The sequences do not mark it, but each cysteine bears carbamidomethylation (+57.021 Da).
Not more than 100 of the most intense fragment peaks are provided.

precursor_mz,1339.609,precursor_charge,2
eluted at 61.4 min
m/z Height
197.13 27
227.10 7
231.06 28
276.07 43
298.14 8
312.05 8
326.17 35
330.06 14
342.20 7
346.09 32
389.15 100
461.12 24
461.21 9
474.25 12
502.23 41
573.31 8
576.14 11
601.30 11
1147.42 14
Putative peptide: CDLLVLKPEAYQTPVELDDDDDD
Estimated confidence: low
Precursor neutral mass: 2677.203 Da
Fragment assignments: y10 1147.42 | b2 276.07 | b3 389.15 | b4 502.23 | b5 601.30 | y2-H2O 231.06 | y3-H2O 346.09 | y4-H2O 461.12 | y5-H2O 576.14 | a5 573.31 | int(PV) 197.13 | int(PE) 227.10 | int(PEA) 298.14 | int(PVE) 326.17 | int(DLL) 342.20 | int(PEAY) 461.21

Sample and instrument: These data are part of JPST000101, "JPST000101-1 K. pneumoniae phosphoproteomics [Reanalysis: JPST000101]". The material is from Klebsiella pneumoniae. Recorded for this sample: extract: phosphopeptide enrichment. The peptides come from proteins digested with trypsin. Acquired on TripleTOF 5600.